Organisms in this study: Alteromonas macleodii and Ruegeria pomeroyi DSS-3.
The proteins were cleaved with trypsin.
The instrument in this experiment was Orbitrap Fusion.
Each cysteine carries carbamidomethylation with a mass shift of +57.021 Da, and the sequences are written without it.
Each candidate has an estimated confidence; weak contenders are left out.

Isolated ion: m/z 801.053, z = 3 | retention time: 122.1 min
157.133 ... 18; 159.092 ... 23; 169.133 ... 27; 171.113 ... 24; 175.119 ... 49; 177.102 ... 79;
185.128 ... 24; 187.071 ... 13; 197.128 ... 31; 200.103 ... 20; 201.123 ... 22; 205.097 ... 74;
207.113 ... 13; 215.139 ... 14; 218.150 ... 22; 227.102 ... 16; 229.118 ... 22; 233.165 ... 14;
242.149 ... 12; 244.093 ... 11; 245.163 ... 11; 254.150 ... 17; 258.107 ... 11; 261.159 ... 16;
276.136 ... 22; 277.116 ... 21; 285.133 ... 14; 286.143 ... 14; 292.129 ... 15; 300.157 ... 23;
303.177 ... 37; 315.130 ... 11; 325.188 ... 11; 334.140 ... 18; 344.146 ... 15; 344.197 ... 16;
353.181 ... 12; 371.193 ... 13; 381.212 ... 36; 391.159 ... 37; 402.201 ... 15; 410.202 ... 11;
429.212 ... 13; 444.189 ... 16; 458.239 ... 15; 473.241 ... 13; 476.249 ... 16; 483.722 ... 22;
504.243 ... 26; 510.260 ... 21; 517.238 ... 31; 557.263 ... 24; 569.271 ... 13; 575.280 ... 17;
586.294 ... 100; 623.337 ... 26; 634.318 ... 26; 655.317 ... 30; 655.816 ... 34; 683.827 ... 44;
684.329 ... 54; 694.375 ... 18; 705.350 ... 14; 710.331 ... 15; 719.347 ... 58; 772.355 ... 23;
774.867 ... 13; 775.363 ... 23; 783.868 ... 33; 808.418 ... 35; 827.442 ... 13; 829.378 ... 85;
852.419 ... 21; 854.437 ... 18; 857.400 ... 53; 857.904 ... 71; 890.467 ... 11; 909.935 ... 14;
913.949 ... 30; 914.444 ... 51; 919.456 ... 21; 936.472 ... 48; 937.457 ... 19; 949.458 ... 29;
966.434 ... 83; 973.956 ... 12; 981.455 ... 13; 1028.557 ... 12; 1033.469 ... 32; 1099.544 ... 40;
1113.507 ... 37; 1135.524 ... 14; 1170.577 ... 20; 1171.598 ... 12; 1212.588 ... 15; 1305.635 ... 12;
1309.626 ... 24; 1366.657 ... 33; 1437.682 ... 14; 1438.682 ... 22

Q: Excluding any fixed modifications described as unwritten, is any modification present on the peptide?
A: The answer is no.

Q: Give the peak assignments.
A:
175.119	y1
303.177	y2
586.294	y5
772.355	y7
829.378	y8
966.434	y9
483.722	y9^2
1113.507	y10
557.263	y10^2
1309.626	y12
655.317	y12^2
1366.657	y13
683.827	y13^2
1437.682	y14
719.347	y14^2
783.868	y15^2
857.400	y16^2
913.949	y17^2
949.458	y18^2
205.097	b2
276.136	b3
391.159	b4
504.243	b5
575.280	b6
569.271	y5-NH3
285.133	y5-NH3^2
774.867	y15-H2O^2
775.363	y15-NH3^2
177.102	a2
476.249	a5
157.133	int(LA-CO)
169.133	int(PV-CO)
185.128	int(LA)
187.071	int(AD)
197.128	int(PV)
227.102	int(EP)
233.165	int(LF-CO)
244.093	int(GGE)
254.150	int(GPV)
258.107	int(EQ)
261.159	int(LF)
277.116	int(FE)
300.157	int(ADL)
315.130	int(GEQ)
325.188	int(AGPV)
334.140	int(FAD)
344.197	int(PVF)
371.193	int(ADLA)
655.816	y12^2 isotope
684.329	y13^2 isotope
857.904	y16^2 isotope
914.444	y17^2 isotope
1438.682	y14 isotope

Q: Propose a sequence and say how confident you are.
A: GFADLALFEAGPVFHGGEPGEQR [99%]
Another precursor seems to contribute: IDDITTLDPAESFEFAGSDLSR/3 at m/z 800.38, with b2 229.118, b3 344.146, y6 634.318, y7 705.350, y8 852.419